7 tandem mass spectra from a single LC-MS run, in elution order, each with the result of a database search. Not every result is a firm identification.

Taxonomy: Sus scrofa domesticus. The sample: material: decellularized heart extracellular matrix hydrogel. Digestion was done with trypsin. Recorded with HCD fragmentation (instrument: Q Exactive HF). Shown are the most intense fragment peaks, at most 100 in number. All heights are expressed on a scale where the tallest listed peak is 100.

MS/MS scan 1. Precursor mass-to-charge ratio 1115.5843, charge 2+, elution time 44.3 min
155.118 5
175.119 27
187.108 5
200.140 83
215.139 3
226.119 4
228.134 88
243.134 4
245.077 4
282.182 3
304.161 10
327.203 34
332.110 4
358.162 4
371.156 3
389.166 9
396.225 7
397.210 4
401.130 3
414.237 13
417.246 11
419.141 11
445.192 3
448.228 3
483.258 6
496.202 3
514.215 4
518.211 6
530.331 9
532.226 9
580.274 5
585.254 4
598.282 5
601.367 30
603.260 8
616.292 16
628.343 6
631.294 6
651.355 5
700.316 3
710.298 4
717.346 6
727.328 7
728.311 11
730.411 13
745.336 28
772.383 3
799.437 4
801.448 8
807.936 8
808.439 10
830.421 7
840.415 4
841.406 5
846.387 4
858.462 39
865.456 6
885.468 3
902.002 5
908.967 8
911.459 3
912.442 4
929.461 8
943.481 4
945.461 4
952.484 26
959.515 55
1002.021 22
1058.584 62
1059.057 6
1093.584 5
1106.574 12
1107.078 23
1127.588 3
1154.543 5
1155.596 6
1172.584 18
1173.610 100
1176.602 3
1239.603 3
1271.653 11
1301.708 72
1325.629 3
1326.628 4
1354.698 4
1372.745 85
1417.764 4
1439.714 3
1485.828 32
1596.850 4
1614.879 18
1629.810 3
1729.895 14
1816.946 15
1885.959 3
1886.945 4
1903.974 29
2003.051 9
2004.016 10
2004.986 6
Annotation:
- y1 +R, 175.119
- y2 +E, 304.161
- y3 +L, 417.246
- y4 +L, 530.331
- y5 +A, 601.367
- y6 +E, 730.411
- y7 +A, 801.448
- y8 +G, 858.462
- y9 +T, 959.515
- y10 +V, 1058.584
- y11 +D, 1173.610
- y12 +K, 1301.708
- y12++, 651.355
- y13 +A, 1372.745
- y14 +L, 1485.828
- y15 +E, 1614.879
- y15++, 807.936
- y16 +D, 1729.895
- y16++, 865.456
- y17 +S, 1816.946
- y17++, 908.967
- y18 +S, 1903.974
- y18++, 952.484
- y19 +V, 2003.051
- y19++, 1002.021
- b2 +(+57.02)-GL, 228.134
- b3 +V, 327.203
- b4 +S, 414.237
- b6 +SD, 616.292
- b7 +E, 745.336
- b9 +LA, 929.461
- b11 +KD, 1172.584
- b12 +V, 1271.653
- b16, 1629.810
- y11-H2O, 1155.596
- y15-H2O, 1596.850
- y18-H2O, 1885.959
- y18-NH3, 1886.945
- y18-H2O++, 943.481
- b4-H2O, 396.225
- b5-H2O, 483.258
- b6-H2O, 598.282
- b7-H2O, 727.328
- b8-H2O, 840.415
- b9-H2O, 911.459
- b13-H2O, 1354.698
- a2, 200.140
- a7, 717.346
- precursor-H2O++, 1106.574
- precursor-NH3++, 1107.078
- VS internal, 187.108
- EL-CO internal, 215.139
- EL internal, 243.134
- DE internal, 245.077
- SDE internal, 332.110
- DEL internal, 358.162
- VSSD internal, 389.166
- SSDE internal, 419.141
- SDEL internal, 445.192
- y15++ isotope, 808.439
Suggested sequence: (+57.02)-GLVSSDELAKDVTGAEALLER (40%)
Precursor neutral mass: 2229.154 Da

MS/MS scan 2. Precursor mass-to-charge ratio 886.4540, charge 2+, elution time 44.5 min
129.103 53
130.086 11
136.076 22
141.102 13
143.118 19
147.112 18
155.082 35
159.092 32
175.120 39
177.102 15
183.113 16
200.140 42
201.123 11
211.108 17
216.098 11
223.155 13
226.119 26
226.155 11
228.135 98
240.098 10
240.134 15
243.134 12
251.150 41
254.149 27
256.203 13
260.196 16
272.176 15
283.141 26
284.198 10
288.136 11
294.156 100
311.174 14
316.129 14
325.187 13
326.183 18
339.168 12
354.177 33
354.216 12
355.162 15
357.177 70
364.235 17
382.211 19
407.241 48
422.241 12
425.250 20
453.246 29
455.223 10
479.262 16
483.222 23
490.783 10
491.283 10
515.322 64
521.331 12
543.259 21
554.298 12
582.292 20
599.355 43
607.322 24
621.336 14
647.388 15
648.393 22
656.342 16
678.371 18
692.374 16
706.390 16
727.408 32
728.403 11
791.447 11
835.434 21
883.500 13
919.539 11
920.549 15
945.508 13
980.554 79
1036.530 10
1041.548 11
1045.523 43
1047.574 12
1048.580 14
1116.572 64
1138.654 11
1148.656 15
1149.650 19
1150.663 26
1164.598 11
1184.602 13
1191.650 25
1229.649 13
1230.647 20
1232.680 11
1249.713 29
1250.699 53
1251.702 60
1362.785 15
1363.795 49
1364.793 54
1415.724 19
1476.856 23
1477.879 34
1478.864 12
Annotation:
- y1 +K, 147.112
- y2 +L, 260.196
- y5 +PSA, 515.322
- y10, 1045.523
- y11 +A, 1116.572
- y12 +I, 1229.649
- y13 +W, 1415.724
- b2 +NL, 228.135
- b3 +E, 357.177
- b4 +W, 543.259
- b5 +I, 656.342
- y1-H2O, 129.103
- y1-NH3, 130.086
- b2-NH3, 211.108
- b3-H2O, 339.168
- a2, 200.140
- GGT internal, 216.098
- immonium W, 159.092
Suggested sequence: NLEWIAGGTWT(+27.99)PSALK (45%); NLEWIAGGT(+27.99)WTPSALK (40%)
Precursor neutral mass: 1770.893 Da

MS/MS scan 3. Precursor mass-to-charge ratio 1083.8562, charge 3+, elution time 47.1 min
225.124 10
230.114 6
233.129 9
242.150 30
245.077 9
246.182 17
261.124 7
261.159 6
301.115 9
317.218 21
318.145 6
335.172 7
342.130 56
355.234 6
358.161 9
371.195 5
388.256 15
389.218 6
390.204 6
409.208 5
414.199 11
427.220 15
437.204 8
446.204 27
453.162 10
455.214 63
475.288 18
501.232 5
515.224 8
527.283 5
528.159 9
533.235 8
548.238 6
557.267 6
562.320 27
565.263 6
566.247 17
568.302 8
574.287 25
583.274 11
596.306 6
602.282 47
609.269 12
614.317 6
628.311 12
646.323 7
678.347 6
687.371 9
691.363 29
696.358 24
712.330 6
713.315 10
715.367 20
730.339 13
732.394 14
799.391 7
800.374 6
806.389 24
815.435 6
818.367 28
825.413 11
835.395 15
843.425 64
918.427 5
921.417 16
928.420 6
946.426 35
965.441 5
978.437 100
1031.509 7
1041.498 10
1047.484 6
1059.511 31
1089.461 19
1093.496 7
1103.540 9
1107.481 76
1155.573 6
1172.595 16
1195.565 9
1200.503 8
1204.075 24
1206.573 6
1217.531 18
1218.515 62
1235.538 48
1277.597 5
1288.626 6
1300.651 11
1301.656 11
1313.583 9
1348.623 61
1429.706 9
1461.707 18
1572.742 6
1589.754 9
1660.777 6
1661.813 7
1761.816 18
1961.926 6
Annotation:
- y2 +VK, 246.182
- y3 +A, 317.218
- y4 +A, 388.256
- y5 +S, 475.288
- y6 +S, 562.320
- y7 +E, 691.363
- y8 +D, 806.389
- y9 +D, 921.417
- y10 +G, 978.437
- y11 +E, 1107.481
- y12 +Q, 1235.538
- y13 +L, 1348.623
- y14 +L, 1461.707
- y15 +Q, 1589.754
- y17 +GD, 1761.816
- y19 +SL, 1961.926
- y23++, 1204.075
- y24++ +F, 1277.597
- b2 +LQ, 242.150
- b5 +PDE, 583.274
- b6 +L, 696.358
- b7 +F, 843.425
- b9 +PY, 1103.540
- b11 +GQ, 1288.626
- b15, 1660.777
- y11-H2O, 1089.461
- y12-H2O, 1217.531
- y12-NH3, 1218.515
- y12-H2O++, 609.269
- y15-NH3, 1572.742
- y23-NH3++, 1195.565
- b2-NH3, 225.124
- b4-NH3, 437.204
- b5-H2O, 565.263
- b5-NH3, 566.247
- b6-H2O, 678.347
- b7-H2O, 825.413
- a7, 815.435
- SAA internal, 230.114
- PY-CO internal, 233.129
- DE internal, 245.077
- PY internal, 261.124
- LF internal, 261.159
- GDQ internal, 301.115
- PYG internal, 318.145
- PDE internal, 342.130
- QLL internal, 355.234
- DEL internal, 358.161
- LQE internal, 371.195
- ELF internal, 390.204
- LGDQ internal, 414.199
- PYGQ internal, 446.204
- PDEL internal, 455.214
- PYGQS internal, 533.235
- PDELF internal, 602.282
- PYGQSL internal, 646.323
Suggested sequence: LQPDELFPYGQSLGDQLLQEGDDESSAAVK (99%)
PTMs: none | Mass error: +3.3 ppm | Cleavages seen: 21 of 29 | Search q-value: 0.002 | Precursor neutral mass: 3248.547 Da | Residues whose order the peaks leave open: L1-Q2, P3-E5, P8-Y9, G10-Q11, S12-L13, G14-D15, V29-K30

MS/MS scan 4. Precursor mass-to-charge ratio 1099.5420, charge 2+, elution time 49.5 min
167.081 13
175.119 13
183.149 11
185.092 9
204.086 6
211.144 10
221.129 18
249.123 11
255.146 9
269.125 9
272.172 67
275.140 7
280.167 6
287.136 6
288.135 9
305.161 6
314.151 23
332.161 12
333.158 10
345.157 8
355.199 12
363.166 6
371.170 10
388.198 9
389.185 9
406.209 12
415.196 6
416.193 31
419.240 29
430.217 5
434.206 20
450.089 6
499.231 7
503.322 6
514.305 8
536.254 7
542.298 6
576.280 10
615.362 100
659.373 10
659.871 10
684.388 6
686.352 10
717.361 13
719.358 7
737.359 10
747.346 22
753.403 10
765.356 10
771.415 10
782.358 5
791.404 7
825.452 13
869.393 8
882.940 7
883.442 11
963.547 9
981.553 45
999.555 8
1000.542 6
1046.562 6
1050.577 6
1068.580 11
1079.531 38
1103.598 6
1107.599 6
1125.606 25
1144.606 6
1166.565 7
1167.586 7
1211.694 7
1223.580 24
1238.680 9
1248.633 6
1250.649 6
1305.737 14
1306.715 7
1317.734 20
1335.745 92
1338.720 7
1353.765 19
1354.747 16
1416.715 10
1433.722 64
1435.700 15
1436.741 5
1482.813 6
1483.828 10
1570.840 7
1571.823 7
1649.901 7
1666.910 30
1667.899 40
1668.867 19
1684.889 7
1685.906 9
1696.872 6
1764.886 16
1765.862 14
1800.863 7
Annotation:
- y1 +R, 175.119
- y2 +P, 272.172
- y3 +F, 419.240
- y5 +PV, 615.362
- y6 +S(+79.97), 782.358
- y7 +S, 869.393
- y9 +PL, 1079.531
- y10 +S, 1166.565
- y11 +G, 1223.580
- y13 +PL, 1433.722
- y13++, 717.361
- y16 +PSF, 1764.886
- y16++, 882.940
- b2 +TF, 249.123
- b4 +GG, 363.166
- b5 +A, 434.206
- b8 +PSF, 765.356
- b15, 1416.715
- y2-NH3, 255.146
- y6-H3PO4, 684.388
- y7-H3PO4, 771.415
- y9-H3PO4, 981.553
- y10-H3PO4, 1068.580
- y11-H3PO4, 1125.606
- y12-H3PO4, 1238.680
- y13-H3PO4, 1335.745
- y14-H3PO4, 1482.813
- y16-H3PO4, 1666.910
- b3-H2O, 288.135
- b4-H2O, 345.157
- b5-H2O, 416.193
- b8-H2O, 747.346
- a2, 221.129
- a5, 406.209
- a8, 737.359
- PS-H2O internal, 167.081
- PL-CO internal, 183.149
- PS internal, 185.092
- PL internal, 211.144
- PSF-H2O internal, 314.151
- PSF internal, 332.161
- FGGA internal, 333.158
- PLGS internal, 355.199
- PSFPL internal, 542.298
- y16++ isotope, 883.442
- y14-H3PO4 isotope, 1483.828
- y16-H3PO4 isotope, 1667.899
Suggested sequence: TFGGAPSFPLGSPLSS(+79.97)PVFPR (98%)
PTMs: phosphorylation on S16 | Mass error: +3.9 ppm | Cleavages seen: 13 of 20 | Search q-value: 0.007 | Precursor neutral mass: 2197.069 Da | Residues whose order the peaks leave open: T1-F2, P6-F8, P9-L10, P13-L14, P17-V18

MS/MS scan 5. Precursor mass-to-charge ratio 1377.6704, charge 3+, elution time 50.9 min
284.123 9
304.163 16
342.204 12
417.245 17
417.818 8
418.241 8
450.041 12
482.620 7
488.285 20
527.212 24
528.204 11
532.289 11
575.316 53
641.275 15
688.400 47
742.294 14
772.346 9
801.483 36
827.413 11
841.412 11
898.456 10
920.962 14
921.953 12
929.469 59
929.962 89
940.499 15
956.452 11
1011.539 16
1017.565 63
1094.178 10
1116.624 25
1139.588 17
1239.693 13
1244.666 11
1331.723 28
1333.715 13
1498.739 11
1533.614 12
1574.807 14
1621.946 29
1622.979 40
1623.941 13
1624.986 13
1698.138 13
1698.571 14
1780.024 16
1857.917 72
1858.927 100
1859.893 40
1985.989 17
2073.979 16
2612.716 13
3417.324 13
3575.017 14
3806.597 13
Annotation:
- y2 +ER, 304.163
- y3 +L, 417.245
- y4 +A, 488.285
- y5 +S, 575.316
- y6 +L, 688.400
- y7 +I, 801.483
- y9 +SE, 1017.565
- y10 +V, 1116.624
- y12 +SQ, 1331.723
- y14 +QD, 1574.807
- y17 +PGE, 1857.917
- y17++, 929.469
- y19 +GA, 1985.989
- b3 +LDL, 342.204
- b8, 940.499
- b9 +A, 1011.539
- b11 +GA, 1139.588
- y17-NH3++, 920.962
- PGE internal, 284.123
- PGEQD internal, 527.212
- y17 isotope, 1858.927
Suggested sequence: LDLLEEQVAGAVQAC(+57.02)GQLC(+57.02)SGAPGEQDSQVSEILSALER picked at isotope +3 (80%)
Precursor neutral mass: 4129.989 Da (M+3 peak)

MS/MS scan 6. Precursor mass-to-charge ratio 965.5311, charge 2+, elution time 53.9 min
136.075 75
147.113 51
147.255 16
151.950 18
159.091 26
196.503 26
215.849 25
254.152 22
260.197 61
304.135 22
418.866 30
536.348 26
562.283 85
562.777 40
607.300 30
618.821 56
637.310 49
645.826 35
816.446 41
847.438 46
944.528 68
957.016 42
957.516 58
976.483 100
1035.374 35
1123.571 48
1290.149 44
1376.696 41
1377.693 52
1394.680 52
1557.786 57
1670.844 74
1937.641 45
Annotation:
- y1 +K, 147.113
- y2 +L, 260.197
- y4 +YL, 536.348
- b5, 637.310
- b7 +PI, 847.438
- b8 +E, 976.483
- b9 +F, 1123.571
- b9++, 562.283
- b10++ +L, 618.821
- b12 +AS, 1394.680
- b13 +Y, 1557.786
- b14 +L, 1670.844
- b11-NH3++, 645.826
- b12-H2O, 1376.696
- b12-NH3, 1377.693
- precursor-NH3++, 957.016
- immonium Y, 136.075
- precursor-NH3++ isotope, 957.516
Suggested sequence: (+43.01)-ERPPNPIEFLASYLLK (50%)
Precursor neutral mass: 1929.048 Da

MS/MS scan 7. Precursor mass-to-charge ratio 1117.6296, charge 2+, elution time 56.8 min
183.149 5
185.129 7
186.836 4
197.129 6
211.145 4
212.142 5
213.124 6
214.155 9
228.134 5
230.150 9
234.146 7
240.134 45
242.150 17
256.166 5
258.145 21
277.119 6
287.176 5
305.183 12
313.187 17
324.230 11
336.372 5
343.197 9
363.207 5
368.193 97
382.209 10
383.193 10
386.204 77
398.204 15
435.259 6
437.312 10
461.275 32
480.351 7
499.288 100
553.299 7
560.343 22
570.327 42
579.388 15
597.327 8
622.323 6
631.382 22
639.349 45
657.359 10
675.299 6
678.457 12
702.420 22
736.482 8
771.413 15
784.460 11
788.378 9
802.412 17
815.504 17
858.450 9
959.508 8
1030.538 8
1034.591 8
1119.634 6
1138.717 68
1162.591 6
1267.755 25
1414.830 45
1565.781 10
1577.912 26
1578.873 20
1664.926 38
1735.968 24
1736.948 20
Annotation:
- y2 +SK, 234.146
- y3 +A, 305.183
- y5 +GV, 461.275
- y6 +V, 560.343
- y7 +A, 631.382
- y8 +A, 702.420
- y9 +L, 815.504
- y12 +PLI, 1138.717
- y13 +E, 1267.755
- y14 +F, 1414.830
- y15 +Y, 1577.912
- y16 +S, 1664.926
- y17 +A, 1735.968
- b2 +(+57.02)-VT, 258.145
- b3 +Q, 386.204
- b4 +L, 499.288
- b5 +A, 570.327
- b6 +S, 657.359
- y3-H2O, 287.176
- b2-H2O, 240.134
- b3-H2O, 368.193
- b5-NH3, 553.299
- b6-H2O, 639.349
- b7-H2O, 802.412
- a2, 230.150
- PL-CO internal, 183.149
- LA internal, 185.129
- PL internal, 211.145
- QL-CO internal, 214.155
- AVG internal, 228.134
- QL internal, 242.150
- LAA internal, 256.166
- FE internal, 277.119
- QLA internal, 313.187
- PLI internal, 324.230
- TQL internal, 343.197
- PLIL internal, 437.312
- PLILAA internal, 579.388
Suggested sequence: (+57.02)-VTQLASYFEPLILAAVGVASK (75%)
Precursor neutral mass: 2233.245 Da